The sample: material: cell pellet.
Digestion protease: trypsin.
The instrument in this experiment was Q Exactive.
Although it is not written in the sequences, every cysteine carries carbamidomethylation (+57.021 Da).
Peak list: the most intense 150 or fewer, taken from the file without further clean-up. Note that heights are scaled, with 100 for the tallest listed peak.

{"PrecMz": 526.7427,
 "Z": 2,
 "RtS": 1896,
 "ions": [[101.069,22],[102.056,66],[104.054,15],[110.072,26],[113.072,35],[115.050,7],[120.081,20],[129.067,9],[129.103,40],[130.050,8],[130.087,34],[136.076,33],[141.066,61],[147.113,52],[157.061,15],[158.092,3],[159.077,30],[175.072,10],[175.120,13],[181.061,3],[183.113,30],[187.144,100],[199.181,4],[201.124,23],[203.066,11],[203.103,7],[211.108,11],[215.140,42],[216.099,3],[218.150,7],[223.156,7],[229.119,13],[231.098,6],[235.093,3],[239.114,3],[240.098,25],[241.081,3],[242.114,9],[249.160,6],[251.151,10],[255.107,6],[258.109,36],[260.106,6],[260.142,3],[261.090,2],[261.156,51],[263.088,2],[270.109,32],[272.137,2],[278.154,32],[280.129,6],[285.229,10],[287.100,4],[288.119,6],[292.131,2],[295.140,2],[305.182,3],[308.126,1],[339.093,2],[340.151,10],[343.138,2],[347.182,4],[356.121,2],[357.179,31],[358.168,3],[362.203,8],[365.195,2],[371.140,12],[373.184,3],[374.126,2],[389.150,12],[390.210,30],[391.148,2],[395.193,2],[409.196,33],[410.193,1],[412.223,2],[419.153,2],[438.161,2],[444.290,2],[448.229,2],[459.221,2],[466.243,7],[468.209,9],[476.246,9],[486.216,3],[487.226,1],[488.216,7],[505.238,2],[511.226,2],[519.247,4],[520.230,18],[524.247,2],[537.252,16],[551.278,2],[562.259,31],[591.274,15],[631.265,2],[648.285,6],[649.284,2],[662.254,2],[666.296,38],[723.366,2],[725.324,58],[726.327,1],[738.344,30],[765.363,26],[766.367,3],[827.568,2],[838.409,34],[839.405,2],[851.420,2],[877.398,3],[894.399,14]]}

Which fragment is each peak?
ion	m/z
y1 +K	147.113
y2 +M	278.154
y3 +M	409.196
y4 +Q	537.252
y5 +E	666.296
y6 +V	765.363
y7 +E	894.399
b2 +GT	159.077
b3 +E	288.119
y1-H2O	129.103
y1-NH3	130.087
y2-H2O	260.142
y4-NH3	520.230
y5-H2O	648.285
b2-H2O	141.066
b3-H2O	270.109
int VEQ	357.179
int EQM-H2O	371.140
int EQM	389.150
int QMM	391.148
int VEQM	488.216
immonium E	102.056
immonium M	104.054
y5-H2O 13C	649.284
y6 13C	766.367

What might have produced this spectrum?
1) GTEVEQMMK: near certain, 99%
Further peaks fit a co-eluting peptide: SDIFDNGSAK (2+), giving b2 203.066, y2 218.150, y3 305.182, y4 362.203, y5 476.246, y6 591.274, y7 738.344